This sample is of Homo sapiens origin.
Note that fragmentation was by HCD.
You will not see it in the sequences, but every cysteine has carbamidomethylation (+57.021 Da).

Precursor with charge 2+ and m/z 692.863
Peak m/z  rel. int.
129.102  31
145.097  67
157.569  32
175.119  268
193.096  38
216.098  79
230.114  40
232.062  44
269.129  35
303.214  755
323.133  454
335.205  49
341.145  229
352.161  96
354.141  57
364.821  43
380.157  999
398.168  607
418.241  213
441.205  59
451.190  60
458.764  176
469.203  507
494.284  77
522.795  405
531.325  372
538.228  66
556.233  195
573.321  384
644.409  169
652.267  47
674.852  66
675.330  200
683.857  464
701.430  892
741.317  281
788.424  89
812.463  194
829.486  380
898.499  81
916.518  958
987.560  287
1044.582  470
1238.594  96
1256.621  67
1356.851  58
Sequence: [Gln->pyro-Glu]-QGATGASQGLLDRK (almost certain, 99%)
Monoisotopic mass: 1383.7106 Da; Cleavages seen: 11 of 13
Explained peaks:
129.102,y1-H2O+
216.098,internal SQ
230.114,internal GAT
303.214,y2+
323.133,b4-H2O+
341.145,b4+
380.157,b5-H2O+
398.168,b5+
418.241,y3+
451.190,b6-H2O+
458.764,y8++
469.203,b6+
494.284,y9++
522.795,y10++
531.325,y4+
538.228,b7-H2O+
556.233,b7+
573.321,y11++
644.409,y5+
683.857,precursor-H2O++
701.430,y6+
741.317,b9+
812.463,y7-NH3+
829.486,y7+
898.499,y8-H2O+
916.518,y8+
987.560,y9+
1044.582,y10+
1238.594,b13+